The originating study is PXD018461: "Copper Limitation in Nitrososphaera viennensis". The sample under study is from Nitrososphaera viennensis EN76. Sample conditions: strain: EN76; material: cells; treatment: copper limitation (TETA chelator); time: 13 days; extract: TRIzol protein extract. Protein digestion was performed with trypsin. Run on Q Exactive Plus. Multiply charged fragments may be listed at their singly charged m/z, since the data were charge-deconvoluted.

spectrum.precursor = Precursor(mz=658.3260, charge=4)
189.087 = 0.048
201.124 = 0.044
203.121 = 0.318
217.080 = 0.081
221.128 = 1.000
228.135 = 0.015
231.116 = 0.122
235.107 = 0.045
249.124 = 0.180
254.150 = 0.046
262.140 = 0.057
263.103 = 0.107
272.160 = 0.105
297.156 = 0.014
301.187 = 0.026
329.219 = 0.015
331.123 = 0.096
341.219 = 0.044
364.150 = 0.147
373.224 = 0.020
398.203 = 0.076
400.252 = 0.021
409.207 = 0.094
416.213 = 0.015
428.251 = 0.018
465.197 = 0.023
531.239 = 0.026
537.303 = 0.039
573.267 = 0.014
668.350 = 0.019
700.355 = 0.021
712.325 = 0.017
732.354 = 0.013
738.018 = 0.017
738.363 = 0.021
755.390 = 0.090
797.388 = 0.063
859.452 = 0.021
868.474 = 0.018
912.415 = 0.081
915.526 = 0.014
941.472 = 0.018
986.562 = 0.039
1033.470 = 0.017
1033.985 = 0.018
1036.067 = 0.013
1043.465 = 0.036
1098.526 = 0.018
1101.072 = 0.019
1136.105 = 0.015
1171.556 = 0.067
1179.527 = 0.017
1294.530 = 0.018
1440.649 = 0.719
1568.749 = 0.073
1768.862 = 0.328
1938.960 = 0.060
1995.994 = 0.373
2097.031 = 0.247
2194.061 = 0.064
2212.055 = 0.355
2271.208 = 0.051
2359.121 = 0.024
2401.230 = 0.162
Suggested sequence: AVTFDTGGISLKPGDKMDEMKFDK
Posterior probability: 0.99
Bond coverage: 17 of 23 | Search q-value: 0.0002 | Precursor neutral mass: 2629.275 Da
Identified fragments: 189.087: int DT-CO; 201.124: int VT; 217.080: int DT; 221.128: int TF-CO; 228.135: int GGI; 235.107: int FD-CO; 249.124: int TF; 254.150: b3-H2O; 262.140: y2; 263.103: int FD; 272.160: b3; 329.219: int SLK; 331.123: int DTGG; 364.150: int TFD; 398.203: int KPGD; 409.207: y3; 465.197: int TFDT; 537.303: y4; 668.350: y5; 712.325: y12-NH3 2+; 738.018: y20 3+; 797.388: y6; 912.415: y7; 941.472: y16 2+; 1043.465: y8; 1171.556: y9; 1440.649: y12; 1568.749: y13; 1768.862: y15; 1938.960: y17; 1995.994: y18; 2097.031: y19; 2194.061: y20-H2O; 2212.055: y20; 2359.121: y21